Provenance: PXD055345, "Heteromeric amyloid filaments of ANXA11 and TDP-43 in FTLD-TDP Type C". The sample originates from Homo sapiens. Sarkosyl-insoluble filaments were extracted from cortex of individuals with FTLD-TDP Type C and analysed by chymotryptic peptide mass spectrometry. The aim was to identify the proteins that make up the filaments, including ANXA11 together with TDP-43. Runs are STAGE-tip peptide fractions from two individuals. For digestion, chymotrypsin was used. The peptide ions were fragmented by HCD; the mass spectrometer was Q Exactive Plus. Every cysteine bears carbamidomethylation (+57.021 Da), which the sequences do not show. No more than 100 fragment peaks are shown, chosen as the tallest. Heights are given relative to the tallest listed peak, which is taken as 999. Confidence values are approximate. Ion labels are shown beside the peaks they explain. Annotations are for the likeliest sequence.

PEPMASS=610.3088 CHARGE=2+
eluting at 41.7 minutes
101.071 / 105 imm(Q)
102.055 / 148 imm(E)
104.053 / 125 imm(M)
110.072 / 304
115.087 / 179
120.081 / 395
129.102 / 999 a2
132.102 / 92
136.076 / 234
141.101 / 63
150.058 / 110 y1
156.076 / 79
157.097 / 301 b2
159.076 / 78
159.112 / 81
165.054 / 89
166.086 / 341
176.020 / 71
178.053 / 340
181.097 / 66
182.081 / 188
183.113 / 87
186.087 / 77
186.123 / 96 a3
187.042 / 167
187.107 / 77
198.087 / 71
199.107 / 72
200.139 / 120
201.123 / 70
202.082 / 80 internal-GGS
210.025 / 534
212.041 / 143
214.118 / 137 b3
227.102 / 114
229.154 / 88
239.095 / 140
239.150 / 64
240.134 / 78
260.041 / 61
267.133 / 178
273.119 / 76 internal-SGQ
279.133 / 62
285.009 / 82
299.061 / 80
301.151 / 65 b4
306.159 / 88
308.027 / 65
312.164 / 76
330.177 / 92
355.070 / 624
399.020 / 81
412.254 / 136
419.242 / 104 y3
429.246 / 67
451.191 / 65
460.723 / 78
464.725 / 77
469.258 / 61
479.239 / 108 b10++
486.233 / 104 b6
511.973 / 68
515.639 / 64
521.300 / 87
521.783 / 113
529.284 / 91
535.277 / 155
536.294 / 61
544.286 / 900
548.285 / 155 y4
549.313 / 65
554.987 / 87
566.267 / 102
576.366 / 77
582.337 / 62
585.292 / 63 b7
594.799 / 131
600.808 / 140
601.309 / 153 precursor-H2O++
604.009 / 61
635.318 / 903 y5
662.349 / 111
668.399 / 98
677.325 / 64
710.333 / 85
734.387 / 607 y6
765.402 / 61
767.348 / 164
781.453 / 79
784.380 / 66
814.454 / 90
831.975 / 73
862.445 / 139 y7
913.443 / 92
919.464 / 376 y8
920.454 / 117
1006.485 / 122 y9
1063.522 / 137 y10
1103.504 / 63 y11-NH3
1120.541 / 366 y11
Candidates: {"VGGSGQVSERIM": "99%"}
PTMs: none
Elemental formula: C49H86N16O18S
Theoretical neutral mass: 1218.6027 Da
Explained intensity: 36%
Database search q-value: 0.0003
Precursor neutral mass: 1218.603 Da
Order not fixed by the main ion series: none